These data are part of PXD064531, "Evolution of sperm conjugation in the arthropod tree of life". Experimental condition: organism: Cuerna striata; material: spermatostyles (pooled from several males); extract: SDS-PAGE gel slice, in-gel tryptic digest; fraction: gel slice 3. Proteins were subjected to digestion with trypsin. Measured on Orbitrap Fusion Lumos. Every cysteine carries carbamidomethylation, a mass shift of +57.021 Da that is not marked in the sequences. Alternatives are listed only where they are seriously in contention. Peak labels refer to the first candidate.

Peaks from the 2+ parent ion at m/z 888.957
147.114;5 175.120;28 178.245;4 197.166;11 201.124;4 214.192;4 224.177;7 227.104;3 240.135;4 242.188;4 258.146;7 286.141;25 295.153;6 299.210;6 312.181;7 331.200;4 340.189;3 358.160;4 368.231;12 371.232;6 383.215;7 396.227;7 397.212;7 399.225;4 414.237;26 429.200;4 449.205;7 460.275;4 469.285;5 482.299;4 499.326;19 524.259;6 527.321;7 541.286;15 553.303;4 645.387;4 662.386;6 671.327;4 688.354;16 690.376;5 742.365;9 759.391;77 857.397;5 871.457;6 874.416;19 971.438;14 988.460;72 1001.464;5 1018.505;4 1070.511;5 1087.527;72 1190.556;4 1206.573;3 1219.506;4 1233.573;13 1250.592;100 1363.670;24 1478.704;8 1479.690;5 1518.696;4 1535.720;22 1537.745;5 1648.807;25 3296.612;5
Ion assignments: 175.120 [y1], 214.192 [a2], 224.177 [b2-H2O], 242.188 [b2], 286.141 [int. LGD], 295.153 [y2-NH3], 299.210 [b3], 312.181 [y2], 383.215 [y3], 396.227 [b4-H2O], 397.212 [b4-NH3], 399.225 [int. LGDI], 414.237 [b4], 429.200 [y8-NH3 2+], 449.205 [int. GDIY], 499.326 [a5], 524.259 [y5-NH3], 527.321 [b5], 541.286 [y5], 662.386 [a6], 671.327 [y6-NH3], 688.354 [y6], 690.376 [b6], 742.365 [y7-NH3], 759.391 [y7], 857.397 [y8-NH3], 874.416 [y8], 971.438 [y9-NH3], 988.460 [y9], 1070.511 [y10-NH3], 1087.527 [y10], 1233.573 [y11-NH3], 1250.592 [y11], 1363.670 [y12], 1478.704 [y13], 1518.696 [y14-NH3], 1535.720 [y14], 1648.807 [y15]
Candidate: KLGDIYVNDAFGTAHR
ID confidence: secure
Theoretical neutral mass: 1775.8955 Da
Share of listed intensity explained: 84%
Backbone bonds with an ion: 14 of 15
Measured neutral mass: 1775.899 Da